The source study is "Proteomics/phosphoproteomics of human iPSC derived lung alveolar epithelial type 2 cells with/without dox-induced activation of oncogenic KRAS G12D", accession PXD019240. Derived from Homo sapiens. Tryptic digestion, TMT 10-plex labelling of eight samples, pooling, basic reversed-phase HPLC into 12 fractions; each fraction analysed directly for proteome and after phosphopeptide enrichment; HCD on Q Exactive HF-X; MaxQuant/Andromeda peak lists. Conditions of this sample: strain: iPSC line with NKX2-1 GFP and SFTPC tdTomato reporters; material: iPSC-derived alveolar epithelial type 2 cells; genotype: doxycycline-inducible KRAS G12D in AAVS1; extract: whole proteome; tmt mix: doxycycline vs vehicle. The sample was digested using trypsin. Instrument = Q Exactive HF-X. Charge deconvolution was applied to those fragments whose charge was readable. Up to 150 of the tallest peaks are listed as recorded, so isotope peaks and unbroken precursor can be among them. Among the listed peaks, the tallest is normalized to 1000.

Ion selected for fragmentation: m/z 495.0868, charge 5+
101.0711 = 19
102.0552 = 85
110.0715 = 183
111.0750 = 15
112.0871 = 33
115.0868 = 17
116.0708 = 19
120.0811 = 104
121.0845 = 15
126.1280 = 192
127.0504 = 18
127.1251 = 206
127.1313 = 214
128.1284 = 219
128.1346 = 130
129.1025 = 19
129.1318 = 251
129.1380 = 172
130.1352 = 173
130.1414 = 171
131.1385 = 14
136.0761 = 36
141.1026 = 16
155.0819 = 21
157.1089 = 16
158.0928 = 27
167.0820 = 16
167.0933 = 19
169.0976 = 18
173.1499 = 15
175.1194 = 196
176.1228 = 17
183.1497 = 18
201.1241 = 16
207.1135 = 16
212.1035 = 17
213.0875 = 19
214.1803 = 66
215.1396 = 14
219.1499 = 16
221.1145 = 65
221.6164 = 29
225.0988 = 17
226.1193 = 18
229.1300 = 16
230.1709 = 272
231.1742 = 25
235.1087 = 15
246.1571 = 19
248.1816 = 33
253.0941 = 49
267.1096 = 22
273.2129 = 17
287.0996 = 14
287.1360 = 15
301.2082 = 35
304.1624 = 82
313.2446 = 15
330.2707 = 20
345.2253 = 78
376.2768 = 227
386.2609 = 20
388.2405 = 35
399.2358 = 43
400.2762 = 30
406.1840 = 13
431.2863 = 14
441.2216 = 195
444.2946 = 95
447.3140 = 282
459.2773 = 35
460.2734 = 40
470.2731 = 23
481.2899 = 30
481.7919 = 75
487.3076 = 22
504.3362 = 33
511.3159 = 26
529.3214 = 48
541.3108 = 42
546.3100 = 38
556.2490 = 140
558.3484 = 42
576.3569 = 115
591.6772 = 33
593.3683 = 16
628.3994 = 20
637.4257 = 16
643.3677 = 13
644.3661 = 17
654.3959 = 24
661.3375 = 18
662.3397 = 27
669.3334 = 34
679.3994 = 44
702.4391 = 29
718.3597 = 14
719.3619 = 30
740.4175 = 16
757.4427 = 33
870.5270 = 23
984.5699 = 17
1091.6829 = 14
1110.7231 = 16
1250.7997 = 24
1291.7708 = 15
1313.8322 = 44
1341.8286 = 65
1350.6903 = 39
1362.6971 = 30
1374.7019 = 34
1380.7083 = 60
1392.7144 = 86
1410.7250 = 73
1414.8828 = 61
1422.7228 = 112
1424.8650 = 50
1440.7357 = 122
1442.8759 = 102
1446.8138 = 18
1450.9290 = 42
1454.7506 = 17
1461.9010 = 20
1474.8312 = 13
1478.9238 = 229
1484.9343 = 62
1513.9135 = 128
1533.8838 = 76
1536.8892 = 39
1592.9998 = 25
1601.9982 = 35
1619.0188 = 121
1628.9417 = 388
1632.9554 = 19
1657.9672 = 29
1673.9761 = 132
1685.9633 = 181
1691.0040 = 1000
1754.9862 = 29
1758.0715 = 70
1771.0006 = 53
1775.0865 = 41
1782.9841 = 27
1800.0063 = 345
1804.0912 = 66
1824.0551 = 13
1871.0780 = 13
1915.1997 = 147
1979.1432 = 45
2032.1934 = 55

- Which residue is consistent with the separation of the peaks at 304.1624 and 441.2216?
  Here the gap is 137.0592, a match for histidine (H) with its residue mass of 137.0589.

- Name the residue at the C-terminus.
  R = arginine.

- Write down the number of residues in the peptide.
  19 amino acid residues.

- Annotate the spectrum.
  175.12 y1 +R
304.16 y2 +E
441.22 y3 +H
221.11 y3²⁺
556.25 y4 +D
669.33 y5 +L
399.24 b3 +RLE
470.27 b4 +A
541.31 b5 +A
654.40 b6 +L
1110.72 b8 +VK[+229.1629]
157.11 y1-H2O
158.09 y1-NH3
287.14 y2-NH3
1800.01 y13-H2O
102.06 immonium E
110.07 immonium H
112.09 immonium R-NH3
230.17 tag ion
126.13 reporter ion
127.13 reporter ion
127.13 reporter ion
128.13 reporter ion
128.13 reporter ion
129.13 reporter ion
129.14 reporter ion
130.14 reporter ion
130.14 reporter ion
131.14 reporter ion
111.08 immonium H 13C
176.12 y1 13C
221.62 y3²⁺ 13C
231.17 tag ion 13C

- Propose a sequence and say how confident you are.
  {"RLEAALVK[+229.1629]RPNPDILDHER": 0.99}

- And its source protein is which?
  Serine/arginine repetitive matrix protein 2 (SRRM2, Q9UQ35), residues 44 to 62.

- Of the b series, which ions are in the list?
  b3, b4, b5, b6 and b8.

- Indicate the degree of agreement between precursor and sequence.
  The m/z calculates to 495.0867, so the error is +0.2 ppm.

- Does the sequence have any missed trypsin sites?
  The enzyme failed to cut after R1 and K8, giving a count of 2.